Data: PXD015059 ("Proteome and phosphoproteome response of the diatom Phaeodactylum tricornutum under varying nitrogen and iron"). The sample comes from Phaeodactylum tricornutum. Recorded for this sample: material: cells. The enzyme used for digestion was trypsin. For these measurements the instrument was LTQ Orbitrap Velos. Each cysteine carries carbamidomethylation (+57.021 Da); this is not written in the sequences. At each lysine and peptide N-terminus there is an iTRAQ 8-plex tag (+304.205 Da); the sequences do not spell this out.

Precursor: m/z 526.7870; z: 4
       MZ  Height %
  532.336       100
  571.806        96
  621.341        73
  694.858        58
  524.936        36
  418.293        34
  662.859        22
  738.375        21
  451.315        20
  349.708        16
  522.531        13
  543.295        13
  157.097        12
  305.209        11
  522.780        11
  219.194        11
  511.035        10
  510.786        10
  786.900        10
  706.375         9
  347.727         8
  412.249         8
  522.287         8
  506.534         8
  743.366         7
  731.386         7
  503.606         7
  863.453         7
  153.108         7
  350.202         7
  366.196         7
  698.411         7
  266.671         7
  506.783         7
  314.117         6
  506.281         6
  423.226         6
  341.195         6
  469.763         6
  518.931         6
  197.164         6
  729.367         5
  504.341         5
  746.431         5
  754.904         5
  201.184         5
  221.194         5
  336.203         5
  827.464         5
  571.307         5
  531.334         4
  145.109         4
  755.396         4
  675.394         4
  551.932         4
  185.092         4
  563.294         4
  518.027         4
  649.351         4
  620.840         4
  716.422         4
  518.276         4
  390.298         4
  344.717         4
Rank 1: LNPSM[Oxidation]VGFDESRK (confident)
Formula: C77[13C]14H150N24[15N]2O28S
Calculated mass: 2103.1244 Da
Matched intensity: 77%
Bond coverage: 11 of 12
From protein: Heat shock protein Hsp70 (HSP70F, B7GE61)
Protein positions: 35-47
Precursor neutral mass: 2103.119 Da
Stretches of unproven order: S11-R12
Explained peaks: y1 +K at 451.315, y3^2 +SR at 347.727, y4^2 +E at 412.249, y5^2 +D at 469.763, y6^2 +F at 543.295, y7^2 +G at 571.806, y8^2 +V at 621.341, y9^2 +M[Oxidation] at 694.858, y10^2 +S at 738.375, y11^2 +P at 786.900, y11^3 at 524.936, b1 +L at 418.293, b2 +N at 532.336, b4 +PS at 716.422, b5 +M[Oxidation] at 863.453, y7-NH3^2 at 563.294, y9-CH4SO^2 at 662.859, y10-CH4SO^2 at 706.375, y10-H2O^2 at 729.367, y11-CH4SO^2 at 754.904, b4-H2O at 698.411, a1 at 390.298, a2 at 504.341, p-CH4SO^4 at 510.786, p-H2O^4 at 522.287, p-NH3^4 at 522.531, internal-VG at 157.097, internal-PS at 185.092, tag ion at 305.209, p-CH4SO^4 iso1 at 511.035, p-NH3^4 iso1 at 522.780